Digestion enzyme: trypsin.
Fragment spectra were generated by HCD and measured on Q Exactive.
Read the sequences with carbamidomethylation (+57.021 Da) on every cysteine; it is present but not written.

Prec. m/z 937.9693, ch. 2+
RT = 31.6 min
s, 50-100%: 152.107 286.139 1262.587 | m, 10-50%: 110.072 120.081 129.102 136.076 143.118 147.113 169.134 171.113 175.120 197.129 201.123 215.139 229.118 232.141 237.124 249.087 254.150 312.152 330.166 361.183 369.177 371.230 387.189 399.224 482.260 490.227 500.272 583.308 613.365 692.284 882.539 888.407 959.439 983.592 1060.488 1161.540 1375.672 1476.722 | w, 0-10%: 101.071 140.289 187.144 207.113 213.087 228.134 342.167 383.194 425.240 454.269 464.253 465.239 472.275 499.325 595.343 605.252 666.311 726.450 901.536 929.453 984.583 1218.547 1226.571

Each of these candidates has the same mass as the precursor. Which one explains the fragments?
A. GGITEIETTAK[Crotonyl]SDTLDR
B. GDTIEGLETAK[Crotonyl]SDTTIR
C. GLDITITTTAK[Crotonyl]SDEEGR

C

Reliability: almost certain
Assigned peaks: 175.120 = y1, 232.141 = y2, 361.183 = y3, 490.227 = y4, 605.252 = y5, 692.284 = y6, 888.407 = y7, 959.439 = y8, 1060.488 = y9, 1161.540 = y10, 1262.587 = y11, 1375.672 = y12, 1476.722 = y13, 171.113 = b2, 286.139 = b3, 399.224 = b4, 500.272 = b5, 482.260 = b5-H2O, 595.343 = b6-H2O, 143.118 = a2, 371.230 = a4, 472.275 = a5, 929.453 = prec-NH3^2, 187.144 = IT-CO internal, 197.129 = IT-H2O internal, 201.123 = LD-CO internal, 215.139 = IT internal, 229.118 = LD internal, 330.166 = DIT internal